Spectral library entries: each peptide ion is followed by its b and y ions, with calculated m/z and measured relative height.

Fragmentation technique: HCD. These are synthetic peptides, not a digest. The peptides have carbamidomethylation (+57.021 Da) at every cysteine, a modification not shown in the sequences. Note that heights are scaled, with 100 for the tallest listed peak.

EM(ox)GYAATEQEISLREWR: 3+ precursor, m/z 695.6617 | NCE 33
```text
  m/z = 175.119 | height = 12.6 | label = y1
  m/z = 277.085 | height = 7.5 | label = b2
  m/z = 334.107 | height = 3.1 | label = b3
  m/z = 361.198 | height = 34.0 | label = y2
  m/z = 423.733 | height = 2.1 | label = y6²⁺
  m/z = 480.275 | height = 4.4 | label = y7²⁺
  m/z = 490.241 | height = 3.4 | label = y3
  m/z = 497.170 | height = 0.8 | label = b4
  m/z = 544.796 | height = 1.9 | label = y8²⁺
  m/z = 608.825 | height = 14.7 | label = y9²⁺
  m/z = 673.347 | height = 11.2 | label = y10²⁺
  m/z = 723.870 | height = 41.8 | label = y11²⁺
  m/z = 759.389 | height = 75.9 | label = y12²⁺
  m/z = 794.908 | height = 100.0 | label = y13²⁺
  m/z = 846.458 | height = 1.7 | label = y6
  m/z = 876.439 | height = 12.9 | label = y14²⁺
  m/z = 904.950 | height = 71.1 | label = y15²⁺
  m/z = 959.542 | height = 0.8 | label = y7
  m/z = 1088.585 | height = 0.9 | label = y8
```

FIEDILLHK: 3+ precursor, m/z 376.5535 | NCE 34
```text
  m/z = 147.113 | height = 23.1 | label = y1
  m/z = 255.674 | height = 2.6 | label = y4²⁺
  m/z = 261.160 | height = 36.4 | label = b2
  m/z = 284.172 | height = 100.0 | label = y2
  m/z = 312.216 | height = 4.2 | label = y5²⁺
  m/z = 369.729 | height = 3.0 | label = y6²⁺
  m/z = 390.202 | height = 6.3 | label = b3
  m/z = 397.256 | height = 60.0 | label = y3
  m/z = 505.229 | height = 22.8 | label = b4
  m/z = 510.340 | height = 50.3 | label = y4
  m/z = 623.424 | height = 17.6 | label = y5
  m/z = 738.451 | height = 21.4 | label = y6
  m/z = 867.493 | height = 17.5 | label = y7
```

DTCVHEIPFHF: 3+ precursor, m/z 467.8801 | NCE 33
```text
  m/z = 166.086 | height = 100.0 | label = y1
  m/z = 217.082 | height = 14.1 | label = b2
  m/z = 274.137 | height = 13.0 | label = y4²⁺
  m/z = 303.145 | height = 66.1 | label = y2
  m/z = 371.645 | height = 1.3 | label = b6²⁺
  m/z = 377.113 | height = 1.6 | label = b3
  m/z = 450.214 | height = 9.1 | label = y3
  m/z = 463.730 | height = 28.5 | label = y7²⁺
  m/z = 513.264 | height = 9.1 | label = y8²⁺
  m/z = 547.266 | height = 45.8 | label = y4
  m/z = 593.279 | height = 14.9 | label = y9²⁺
  m/z = 613.240 | height = 2.5 | label = b5
  m/z = 643.803 | height = 3.6 | label = y10²⁺
  m/z = 660.350 | height = 7.5 | label = y5
  m/z = 742.282 | height = 5.4 | label = b6
  m/z = 789.393 | height = 4.8 | label = y6
  m/z = 926.452 | height = 5.6 | label = y7
```

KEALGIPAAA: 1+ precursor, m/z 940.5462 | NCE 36
```text
  m/z = 258.145 | height = 31.0 | label = b2
  m/z = 329.182 | height = 100.0 | label = y4
  m/z = 442.266 | height = 27.1 | label = y5
  m/z = 499.287 | height = 63.4 | label = y6
  m/z = 612.372 | height = 53.0 | label = y7
```

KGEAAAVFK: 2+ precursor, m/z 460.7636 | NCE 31
```text
  m/z = 147.113 | height = 60.0 | label = y1
  m/z = 186.124 | height = 5.9 | label = b2
  m/z = 294.181 | height = 67.0 | label = y2
  m/z = 315.166 | height = 6.6 | label = b3
  m/z = 386.203 | height = 5.9 | label = b4
  m/z = 393.250 | height = 14.9 | label = y3
  m/z = 457.241 | height = 14.6 | label = b5
  m/z = 464.287 | height = 12.1 | label = y4
  m/z = 528.278 | height = 38.2 | label = b6
  m/z = 535.324 | height = 8.9 | label = y5
  m/z = 606.361 | height = 21.4 | label = y6
  m/z = 627.346 | height = 53.9 | label = b7
  m/z = 735.404 | height = 16.8 | label = y7
  m/z = 774.414 | height = 18.4 | label = b8
  m/z = 792.425 | height = 100.0 | label = y8
```